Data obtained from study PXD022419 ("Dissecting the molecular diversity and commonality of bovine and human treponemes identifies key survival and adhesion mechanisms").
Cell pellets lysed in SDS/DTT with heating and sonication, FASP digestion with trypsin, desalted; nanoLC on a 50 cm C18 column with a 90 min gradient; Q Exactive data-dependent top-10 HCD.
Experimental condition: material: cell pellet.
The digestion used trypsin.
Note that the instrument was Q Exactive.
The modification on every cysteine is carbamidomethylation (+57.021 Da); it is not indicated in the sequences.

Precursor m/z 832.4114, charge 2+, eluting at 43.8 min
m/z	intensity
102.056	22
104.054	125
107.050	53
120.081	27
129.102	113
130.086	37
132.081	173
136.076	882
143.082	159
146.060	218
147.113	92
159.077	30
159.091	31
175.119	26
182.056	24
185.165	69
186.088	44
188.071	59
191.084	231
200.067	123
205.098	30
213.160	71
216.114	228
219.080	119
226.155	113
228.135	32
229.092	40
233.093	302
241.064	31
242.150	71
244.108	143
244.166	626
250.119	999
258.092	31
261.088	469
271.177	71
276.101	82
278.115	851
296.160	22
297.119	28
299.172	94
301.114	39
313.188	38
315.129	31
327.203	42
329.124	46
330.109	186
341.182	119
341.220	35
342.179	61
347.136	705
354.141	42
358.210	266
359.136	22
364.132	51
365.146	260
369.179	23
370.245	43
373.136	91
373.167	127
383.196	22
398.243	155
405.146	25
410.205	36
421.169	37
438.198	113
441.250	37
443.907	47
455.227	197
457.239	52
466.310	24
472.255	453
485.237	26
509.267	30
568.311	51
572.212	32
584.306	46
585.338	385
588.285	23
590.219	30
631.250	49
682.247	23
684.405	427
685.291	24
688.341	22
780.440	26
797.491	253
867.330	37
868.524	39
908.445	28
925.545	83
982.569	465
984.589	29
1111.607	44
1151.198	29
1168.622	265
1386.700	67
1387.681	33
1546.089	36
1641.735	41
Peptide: NYSMGEGGAIVINNPK (almost certain)
Chemical formula: C71H114N20O24S
Share of listed intensity explained: 73%
Neutral mass: 1662.808 Da
Order taken from the database: N1-Y2
Interpreted peaks: [(102.056, "imm(E)"), (104.054, "imm(M)"), (129.102, "y1-H2O"), (130.086, "y1-NH3"), (136.076, "imm(Y)"), (147.113, "y1"), (185.165, "int(IV-CO)"), (186.088, "int(GGA)"), (191.084, "int(SM-CO)"), (213.160, "int(IV)"), (219.080, "int(SM)"), (226.155, "y2-H2O"), (228.135, "int(IN)"), (229.092, "int(NN)"), (242.150, "int(GAI)"), (244.166, "y2"), (250.119, "a2"), (258.092, "int(SMG-H2O)"), (261.088, "b2-NH3"), (276.101, "int(SMG)"), (278.115, "b2"), (299.172, "int(GGAI)"), (301.114, "int(GEGG)"), (315.129, "int(EGGA)"), (327.203, "int(VIN)"), (341.182, "y3-NH3"), (341.220, "int(GAIV)"), (342.179, "int(INN)"), (347.136, "b3-H2O"), (358.210, "y3"), (365.146, "b3"), (405.146, "int(SMGE)"), (455.227, "y4-NH3"), (472.255, "y4"), (568.311, "y5-NH3"), (585.338, "y5"), (682.247, "b6"), (684.405, "y6"), (797.491, "y7"), (867.330, "b9"), (868.524, "y8"), (925.545, "y9"), (982.569, "y10"), (1111.607, "y11"), (1168.622, "y12"), (1386.700, "y14")]